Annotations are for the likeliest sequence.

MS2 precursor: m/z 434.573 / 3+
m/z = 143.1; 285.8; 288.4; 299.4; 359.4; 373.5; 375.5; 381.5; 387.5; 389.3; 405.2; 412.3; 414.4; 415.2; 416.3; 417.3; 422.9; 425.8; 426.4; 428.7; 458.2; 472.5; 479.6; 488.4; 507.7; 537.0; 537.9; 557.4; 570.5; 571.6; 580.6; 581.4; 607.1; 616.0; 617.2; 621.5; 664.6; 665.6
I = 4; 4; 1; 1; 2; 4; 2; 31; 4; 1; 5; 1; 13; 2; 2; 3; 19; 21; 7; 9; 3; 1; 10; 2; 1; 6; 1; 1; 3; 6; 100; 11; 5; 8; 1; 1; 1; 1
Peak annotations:
ion	m/z
y6²⁺	373.5
y7²⁺	422.9
y8²⁺	479.6
y9²⁺	537.0
y10²⁺	580.6
y10³⁺	387.5
y11²⁺	616.0
b2	143.1
b5	458.2
y10-H2O²⁺	571.6
y10-H2O³⁺	381.5
y11-H2O²⁺	607.1
precursor-H2O³⁺	428.7
Sequence: AASDIVKEEAIR
ID confidence: high
Could also be: n/a
Matched intensity: 70%
Bond coverage: 6 of 11
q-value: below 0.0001
Residues whose order the peaks leave open: K7-R12

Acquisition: The study's record names Bathymodiolus thermophilus and Bathymodiolus azoricus. Experimental condition: material: gill tissue. Digestion protease: trypsin. Expect fragment mass errors of up to 0.5 m/z.